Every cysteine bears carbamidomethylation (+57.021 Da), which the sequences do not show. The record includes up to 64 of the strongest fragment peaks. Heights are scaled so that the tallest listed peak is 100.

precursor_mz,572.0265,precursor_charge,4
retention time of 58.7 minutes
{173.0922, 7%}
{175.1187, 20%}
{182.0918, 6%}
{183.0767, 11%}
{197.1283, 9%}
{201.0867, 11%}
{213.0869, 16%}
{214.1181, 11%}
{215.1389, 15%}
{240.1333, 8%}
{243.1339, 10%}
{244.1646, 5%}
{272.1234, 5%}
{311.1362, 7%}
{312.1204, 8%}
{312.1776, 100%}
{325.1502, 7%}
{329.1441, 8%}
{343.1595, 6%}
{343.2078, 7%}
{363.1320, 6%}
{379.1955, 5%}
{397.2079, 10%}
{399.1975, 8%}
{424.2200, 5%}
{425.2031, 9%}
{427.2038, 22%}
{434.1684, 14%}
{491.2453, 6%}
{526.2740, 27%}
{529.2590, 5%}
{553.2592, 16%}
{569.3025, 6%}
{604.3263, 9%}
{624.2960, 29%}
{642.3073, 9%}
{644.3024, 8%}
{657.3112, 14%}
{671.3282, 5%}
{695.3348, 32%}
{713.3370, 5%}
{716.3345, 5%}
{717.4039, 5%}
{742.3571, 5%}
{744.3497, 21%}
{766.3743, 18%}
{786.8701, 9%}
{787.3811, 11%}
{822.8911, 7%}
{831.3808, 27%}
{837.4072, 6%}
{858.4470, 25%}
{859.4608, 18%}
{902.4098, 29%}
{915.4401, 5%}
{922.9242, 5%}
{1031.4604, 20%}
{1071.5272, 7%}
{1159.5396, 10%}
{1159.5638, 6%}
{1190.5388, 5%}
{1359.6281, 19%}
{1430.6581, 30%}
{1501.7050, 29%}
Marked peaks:
y2 312.18
b7-H2O 695.33
y13 1430.66
y14 1501.71
y8 902.41
b6-H2O 624.30
y7 831.38
y4 526.27
y3 427.20
y6 744.35
y9 1031.46
y1 175.12
y12 1359.63
b8-H2O 766.37
b5-H2O 553.26
int(EI-CO) 215.14
y5 657.31
b2-NH3 183.08
int(AAA) 214.12
int(AE) 201.09
int(EI) 243.13
b4-NH3 425.20
b6 642.31
y15²⁺ 786.87
b3 329.14
b3-NH3 312.12
b3-H2O 311.14
int(AE-CO) 173.09
y10 1159.56
b9-H2O 837.41
b2-H2O 182.09
int(EAAA) 343.16
b7 713.34
int(EAA) 272.12
y14-H2O²⁺ 742.36
b4-H2O 424.22
Likeliest peptide: QAEIEAAAAAAEKEASSMVDHR
Certainty: 99%
Close rivals: none
Modifications: none | Chemical formula: C93H153N29O36S | Calculated mass: 2284.0754 Da | Cleavages seen: 16 of 21 | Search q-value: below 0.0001 | Organism: Sordaria macrospora | Measured neutral mass: 2284.077 Da

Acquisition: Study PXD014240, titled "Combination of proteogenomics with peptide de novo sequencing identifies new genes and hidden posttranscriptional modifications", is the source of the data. Material from Sordaria macrospora was analysed. The sample: strain: R19027 (wild type); genotype: wild type; genome: PRJNA391581; material: mycelium; time: 7 days; medium: BMM liquid medium; method: trypsin digestion, pH 8. Cleaved with trypsin.